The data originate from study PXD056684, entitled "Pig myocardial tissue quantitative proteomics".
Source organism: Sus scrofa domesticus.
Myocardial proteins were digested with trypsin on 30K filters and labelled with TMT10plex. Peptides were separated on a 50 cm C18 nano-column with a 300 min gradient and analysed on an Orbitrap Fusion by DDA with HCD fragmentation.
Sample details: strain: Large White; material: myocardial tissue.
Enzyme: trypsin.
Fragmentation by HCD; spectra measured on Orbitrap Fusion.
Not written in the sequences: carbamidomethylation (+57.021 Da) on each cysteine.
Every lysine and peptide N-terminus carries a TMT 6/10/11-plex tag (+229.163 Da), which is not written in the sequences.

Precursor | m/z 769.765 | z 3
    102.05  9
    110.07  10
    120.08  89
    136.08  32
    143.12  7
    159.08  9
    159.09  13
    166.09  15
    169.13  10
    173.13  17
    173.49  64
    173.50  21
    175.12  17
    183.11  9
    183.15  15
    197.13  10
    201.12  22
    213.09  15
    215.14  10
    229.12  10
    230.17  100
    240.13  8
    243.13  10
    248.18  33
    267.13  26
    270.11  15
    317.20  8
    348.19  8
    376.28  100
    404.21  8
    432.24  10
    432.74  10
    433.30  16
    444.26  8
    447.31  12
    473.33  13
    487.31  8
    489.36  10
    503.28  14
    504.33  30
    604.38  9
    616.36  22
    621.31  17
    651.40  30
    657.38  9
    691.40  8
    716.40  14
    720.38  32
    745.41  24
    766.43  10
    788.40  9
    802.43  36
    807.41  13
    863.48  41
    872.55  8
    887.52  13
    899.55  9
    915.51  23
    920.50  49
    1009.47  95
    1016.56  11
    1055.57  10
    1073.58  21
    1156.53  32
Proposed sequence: SWIEGLTGLSIGPDFQK as its M+1 isotope
Match confidence: probable, 90%
Next best: none found
Modified residues: only the fixed ones; Chemical formula: C101[13C]8H170N22[15N]2O30; Share of listed intensity explained: 50%; Observed mass: 2306.273 Da (M+1 peak)
Fragment assignments:
    102.05  9 imm. E
    110.07  10 ?
    120.08  89 imm. F
    136.08  32 ?
    143.12  7 ?
    159.08  9 ?
    159.09  13 imm. W
    166.09  15 ?
    169.13  10 ?
    173.13  17 ?
    173.49  64 ?
    173.50  21 ?
    175.12  17 ?
    183.11  9 ?
    183.15  15 ?
    197.13  10 ?
    201.12  22 ?
    213.09  15 ?
    215.14  10 ?
    229.12  10 ?
    230.17  100 intact tag
    240.13  8 ?
    243.13  10 ?
    248.18  33 ?
    267.13  26 ?
    270.11  15 internal GPD
    317.20  8 b1
    348.19  8 ?
    376.28  100 y1
    404.21  8 ?
    432.24  10 y5²⁺
    432.74  10 y5²⁺+i
    433.30  16 ?
    444.26  8 ?
    447.31  12 ?
    473.33  13 ?
    487.31  8 y2-NH3
    489.36  10 ?
    503.28  14 b2
    504.33  30 y2
    604.38  9 ?
    616.36  22 b3
    621.31  17 ?
    651.40  30 y3
    657.38  9 ?
    691.40  8 ?
    716.40  14 ?
    720.38  32 ?
    745.41  24 b4
    766.43  10 y4
    788.40  9 ?
    802.43  36 b5
    807.41  13 ?
    863.48  41 y5
    872.55  8 ?
    887.52  13 a6
    899.55  9 ?
    915.51  23 b6
    920.50  49 y6
    1009.47  95 ?
    1016.56  11 b7
    1055.57  10 b8-H2O
    1073.58  21 b8
    1156.53  32 ?